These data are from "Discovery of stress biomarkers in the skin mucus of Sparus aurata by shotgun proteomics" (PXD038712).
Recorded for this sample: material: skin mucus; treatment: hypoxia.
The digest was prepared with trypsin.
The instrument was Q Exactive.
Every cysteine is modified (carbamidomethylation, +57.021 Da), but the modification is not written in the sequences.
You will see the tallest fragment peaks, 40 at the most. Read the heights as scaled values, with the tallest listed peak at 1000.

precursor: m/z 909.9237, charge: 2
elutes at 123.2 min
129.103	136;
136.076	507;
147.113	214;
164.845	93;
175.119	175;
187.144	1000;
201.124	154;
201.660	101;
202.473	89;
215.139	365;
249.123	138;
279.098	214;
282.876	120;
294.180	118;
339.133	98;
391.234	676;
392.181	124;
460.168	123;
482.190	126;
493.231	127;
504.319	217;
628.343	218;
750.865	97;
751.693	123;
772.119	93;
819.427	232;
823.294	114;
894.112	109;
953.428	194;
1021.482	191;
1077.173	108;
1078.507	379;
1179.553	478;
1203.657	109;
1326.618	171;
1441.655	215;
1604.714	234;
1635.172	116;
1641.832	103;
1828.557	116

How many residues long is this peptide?
A total of 16 residues.

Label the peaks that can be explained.
y1-H2O	129.103
immonium Y	136.076
y1	147.113
a2	187.144
b2	215.139
internal FT	249.123
internal YD	279.098
y2	294.180
y3	391.234
internal LYD	392.181
b4	493.231
y4	504.319
y7	819.427
y9	1021.482
y10	1078.507
y11	1179.553
y12	1326.618
y13	1441.655
y14	1604.714

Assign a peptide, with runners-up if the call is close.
{"TLYDFTGSDAEDLPFK": 0.99}